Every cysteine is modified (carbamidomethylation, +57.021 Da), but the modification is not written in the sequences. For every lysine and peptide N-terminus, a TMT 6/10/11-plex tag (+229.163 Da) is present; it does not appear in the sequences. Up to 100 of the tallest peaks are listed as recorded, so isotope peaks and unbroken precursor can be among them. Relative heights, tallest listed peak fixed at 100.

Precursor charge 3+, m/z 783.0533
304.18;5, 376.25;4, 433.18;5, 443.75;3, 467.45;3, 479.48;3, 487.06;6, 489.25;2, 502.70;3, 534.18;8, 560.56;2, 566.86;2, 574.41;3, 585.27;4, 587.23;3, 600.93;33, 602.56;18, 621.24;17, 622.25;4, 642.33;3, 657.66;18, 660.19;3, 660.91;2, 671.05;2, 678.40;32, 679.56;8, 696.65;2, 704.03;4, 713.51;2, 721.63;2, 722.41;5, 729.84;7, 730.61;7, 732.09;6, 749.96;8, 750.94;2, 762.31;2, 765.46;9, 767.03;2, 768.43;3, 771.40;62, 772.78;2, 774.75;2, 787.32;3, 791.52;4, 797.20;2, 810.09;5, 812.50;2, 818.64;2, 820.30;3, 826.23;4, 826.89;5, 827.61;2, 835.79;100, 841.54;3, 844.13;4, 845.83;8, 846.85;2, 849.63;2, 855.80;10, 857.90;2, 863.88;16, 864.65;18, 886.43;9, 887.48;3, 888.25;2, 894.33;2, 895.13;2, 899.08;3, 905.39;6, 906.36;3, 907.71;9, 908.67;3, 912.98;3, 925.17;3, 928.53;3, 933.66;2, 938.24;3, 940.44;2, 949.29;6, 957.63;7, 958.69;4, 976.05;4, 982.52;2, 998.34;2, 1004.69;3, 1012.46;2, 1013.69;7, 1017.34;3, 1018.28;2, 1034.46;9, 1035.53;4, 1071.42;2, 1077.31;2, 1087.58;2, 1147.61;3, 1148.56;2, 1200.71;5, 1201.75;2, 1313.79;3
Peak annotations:
- b13^2+, 835.79
- b9^2+, 600.93
- y6, 678.40
- b10^2+, 657.66
- y5, 621.24
- b14^2+, 863.88
- b6, 886.43
- b15^2+, 907.71
- y9, 1034.46
- y15^2+, 845.83
- y6 13C, 679.56
- y4, 534.18
- y8, 905.39
- y3, 433.18
- y2, 304.18
- y9 13C, 1035.53
- y5 13C, 622.25
- y8 13C, 906.36
- b5, 787.32
- b3, 587.23
- y10, 1147.61
- b8, 1071.42
- y10 13C, 1148.56
Hits: {"DEIAEVANEIENLGSTEER": "near certain, 99%"}
Molecular formula: C94[13C]4H160N25[15N]O40; Share of listed intensity explained: 47%; Source protein: Cytohesin-1 (CYTH1, Q15438); Residues: 39-57; Order not shown by the fragments: D1-I3, A7-N8, N12-L13, E18-R19

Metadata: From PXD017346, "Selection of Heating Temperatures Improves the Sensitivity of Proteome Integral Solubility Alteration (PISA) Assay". The sample under study is from Homo sapiens. The sample: material: cell line lysate. Digestion protease: trypsin. Instrument: Orbitrap Fusion; fragmentation: CID. Low-resolution MS/MS; allow 0.5 m/z on fragment masses.